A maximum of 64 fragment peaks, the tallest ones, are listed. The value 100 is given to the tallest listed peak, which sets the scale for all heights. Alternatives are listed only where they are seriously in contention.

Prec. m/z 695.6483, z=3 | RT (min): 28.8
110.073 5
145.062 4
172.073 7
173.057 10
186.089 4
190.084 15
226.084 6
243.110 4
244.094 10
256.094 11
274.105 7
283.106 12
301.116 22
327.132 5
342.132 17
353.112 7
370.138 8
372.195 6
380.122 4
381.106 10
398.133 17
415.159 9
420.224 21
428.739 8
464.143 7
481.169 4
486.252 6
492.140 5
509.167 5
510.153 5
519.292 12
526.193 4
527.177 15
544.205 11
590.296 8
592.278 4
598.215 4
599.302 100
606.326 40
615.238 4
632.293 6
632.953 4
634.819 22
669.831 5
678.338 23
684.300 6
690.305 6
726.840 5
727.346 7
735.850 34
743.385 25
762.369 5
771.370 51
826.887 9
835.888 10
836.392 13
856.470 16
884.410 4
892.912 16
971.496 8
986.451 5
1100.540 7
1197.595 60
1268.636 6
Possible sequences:
#1 DGQNEADSAPEDLHSVGTSR, 99%
Modified residues: none; Formula: C82H129N27O37; Precursor mass error: +9.0 ppm; Protein match: Protein FAM13C (FAM13C, Q8NE31); Residues whose order the peaks leave open: D1-G2, G17-R20
Annotated peaks: 420.22 (y4) | 519.29 (y5 +V) | 606.33 (y6 +S) | 743.39 (y7 +H) | 372.20 (y7++) | 856.47 (y8 +L) | 428.74 (y8++) | 971.50 (y9 +D) | 486.25 (y9++) | 1100.54 (y10 +E) | 1197.60 (y11 +P) | 599.30 (y11++) | 1268.64 (y12 +A) | 634.82 (y12++) | 678.34 (y13++ +S) | 735.85 (y14++ +D) | 771.37 (y15++ +A) | 835.89 (y16++ +E) | 892.91 (y17++ +N) | 173.06 (b2 +DG) | 301.12 (b3 +Q) | 415.16 (b4 +N) | 544.21 (b5 +E) | 615.24 (b6 +A) | 590.30 (y11-H2O++) | 726.84 (y14-H2O++) | 762.37 (y15-H2O++) | 826.89 (y16-H2O++) | 283.11 (b3-H2O) | 398.13 (b4-NH3) | 526.19 (b5-H2O) | 527.18 (b5-NH3) | 598.22 (b6-NH3) | 145.06 (a2) | 186.09 (int(GQ)) | 226.08 (int(NE-H2O)) | 243.11 (int(QN)) | 244.09 (int(NE)) | 256.09 (int(ADS-H2O)) | 274.11 (int(ADS)) | 342.13 (int(PED)) | 592.28 (int(PEDLH)) | 110.07 (H immonium) | 727.35 (y14-H2O++ isotope) | 836.39 (y16++ isotope)

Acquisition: organism=Homo sapiens. Protein digestion was performed with trypsin. Ions fragmented via HCD.